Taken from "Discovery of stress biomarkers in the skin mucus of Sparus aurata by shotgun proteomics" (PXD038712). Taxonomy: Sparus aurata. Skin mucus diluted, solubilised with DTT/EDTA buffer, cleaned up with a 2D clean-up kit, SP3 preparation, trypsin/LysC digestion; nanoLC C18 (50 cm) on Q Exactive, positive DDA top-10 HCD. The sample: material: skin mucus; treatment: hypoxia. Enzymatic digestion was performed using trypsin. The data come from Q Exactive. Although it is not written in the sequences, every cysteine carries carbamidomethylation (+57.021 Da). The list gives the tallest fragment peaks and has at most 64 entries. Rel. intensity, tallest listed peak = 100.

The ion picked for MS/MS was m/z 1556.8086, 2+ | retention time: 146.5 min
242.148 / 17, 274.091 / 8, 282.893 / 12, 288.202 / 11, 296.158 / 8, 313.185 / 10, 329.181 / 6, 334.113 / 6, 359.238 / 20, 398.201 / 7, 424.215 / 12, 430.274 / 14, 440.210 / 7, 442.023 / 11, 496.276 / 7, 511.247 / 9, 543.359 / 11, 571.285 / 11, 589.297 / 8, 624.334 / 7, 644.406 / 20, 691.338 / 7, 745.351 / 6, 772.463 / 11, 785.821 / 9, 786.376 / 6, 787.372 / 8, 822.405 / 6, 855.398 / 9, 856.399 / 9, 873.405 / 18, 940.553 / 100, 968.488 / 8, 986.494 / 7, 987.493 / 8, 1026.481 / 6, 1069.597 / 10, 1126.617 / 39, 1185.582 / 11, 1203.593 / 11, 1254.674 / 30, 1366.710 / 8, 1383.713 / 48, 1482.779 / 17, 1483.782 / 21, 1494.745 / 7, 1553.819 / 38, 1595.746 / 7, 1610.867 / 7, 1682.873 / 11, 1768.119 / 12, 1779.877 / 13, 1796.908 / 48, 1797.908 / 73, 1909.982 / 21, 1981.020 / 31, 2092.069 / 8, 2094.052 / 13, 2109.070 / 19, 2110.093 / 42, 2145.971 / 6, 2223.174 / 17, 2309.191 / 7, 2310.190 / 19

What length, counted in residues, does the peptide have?
A total of 29 residues.

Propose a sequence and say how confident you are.
#1 EALQFSQSIQAINEAVEQGEPAQTLAALR, 90%

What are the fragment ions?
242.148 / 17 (int(LQ)), 274.091 / 8 (?), 282.893 / 12 (?), 288.202 / 11 (y2), 296.158 / 8 (b3-H2O), 313.185 / 10 (int(ALQ)), 329.181 / 6 (int(QSI)), 334.113 / 6 (?), 359.238 / 20 (y3), 398.201 / 7 (int(PAQT)), 424.215 / 12 (b4-H2O), 430.274 / 14 (y4), 440.210 / 7 (?), 442.023 / 11 (?), 496.276 / 7 (?), 511.247 / 9 (?), 543.359 / 11 (y5), 571.285 / 11 (b5-H2O), 589.297 / 8 (b5), 624.334 / 7 (?), 644.406 / 20 (y6), 691.338 / 7 (?), 745.351 / 6 (?), 772.463 / 11 (y7), 785.821 / 9 (?), 786.376 / 6 (b7-H2O), 787.372 / 8 (?), 822.405 / 6 (?), 855.398 / 9 (?), 856.399 / 9 (?), 873.405 / 18 (b8-H2O), 940.553 / 100 (y9), 968.488 / 8 (?), 986.494 / 7 (b9-H2O), 987.493 / 8 (b9-H2O iso1), 1026.481 / 6 (?), 1069.597 / 10 (y10), 1126.617 / 39 (y11), 1185.582 / 11 (b11-H2O), 1203.593 / 11 (b11), 1254.674 / 30 (y12), 1366.710 / 8 (?), 1383.713 / 48 (y13), 1482.779 / 17 (y14), 1483.782 / 21 (y14 iso1), 1494.745 / 7 (?), 1553.819 / 38 (y15), 1595.746 / 7 (?), 1610.867 / 7 (?), 1682.873 / 11 (y16), 1768.119 / 12 (?), 1779.877 / 13 (y17-NH3), 1796.908 / 48 (y17), 1797.908 / 73 (y17 iso1), 1909.982 / 21 (y18), 1981.020 / 31 (y19), 2092.069 / 8 (y20-NH3), 2094.052 / 13 (?), 2109.070 / 19 (y20), 2110.093 / 42 (?), 2145.971 / 6 (?), 2223.174 / 17 (?), 2309.191 / 7 (y22), 2310.190 / 19 (?)

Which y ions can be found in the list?
y2, y3, y4, y5, y6, y7, y9, y10, y11, y12, y13, y14, y15, y16, y17, y18, y19, y20 and y22.